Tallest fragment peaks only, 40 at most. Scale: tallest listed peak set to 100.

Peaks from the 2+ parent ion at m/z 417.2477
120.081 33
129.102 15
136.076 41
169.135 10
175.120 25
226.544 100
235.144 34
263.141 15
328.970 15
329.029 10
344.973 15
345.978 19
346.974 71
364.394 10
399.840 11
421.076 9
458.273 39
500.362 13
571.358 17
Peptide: VYLPSVR
Probability: 0.90
Next best: nothing close
Modified residues: none
Theoretical neutral mass: 832.4807 Da
Intensity explained: 34%
Cleavages seen: 3 of 6
Peak annotations: 136.076: immonium Y; 175.120: y1; 235.144: a2; 263.141: b2; 458.273: y4; 571.358: y5

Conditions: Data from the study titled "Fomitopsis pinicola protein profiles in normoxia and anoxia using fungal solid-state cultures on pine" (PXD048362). Species sampled: Fomitopsis pinicola. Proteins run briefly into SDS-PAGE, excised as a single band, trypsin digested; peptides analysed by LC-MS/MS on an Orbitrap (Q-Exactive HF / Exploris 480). Proteolytic enzyme: trypsin. Tandem mass spectra were obtained on Orbitrap Exploris 480.